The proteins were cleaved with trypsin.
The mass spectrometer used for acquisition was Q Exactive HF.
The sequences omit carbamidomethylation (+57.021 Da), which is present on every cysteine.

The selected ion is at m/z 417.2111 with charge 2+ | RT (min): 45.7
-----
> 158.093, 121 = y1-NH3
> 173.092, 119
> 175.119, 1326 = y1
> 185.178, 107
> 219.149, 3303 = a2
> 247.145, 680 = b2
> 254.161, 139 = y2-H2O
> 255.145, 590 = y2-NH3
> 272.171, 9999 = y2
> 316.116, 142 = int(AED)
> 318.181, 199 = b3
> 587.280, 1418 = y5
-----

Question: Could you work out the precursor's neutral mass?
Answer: 832.408 Da, the result of (m/z minus 1.00728) times 2.

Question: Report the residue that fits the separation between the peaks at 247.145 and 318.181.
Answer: The difference is 71.036, which corresponds to alanine (A), residue mass 71.037.

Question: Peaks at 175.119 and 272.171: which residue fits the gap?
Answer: A difference of 97.052 is observed; it matches proline (P), residue mass 97.053.

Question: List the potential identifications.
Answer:
1. FVAEDPR (almost certain)

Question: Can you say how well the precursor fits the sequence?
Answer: Error in ppm: -0.3 (calculated m/z 417.2112).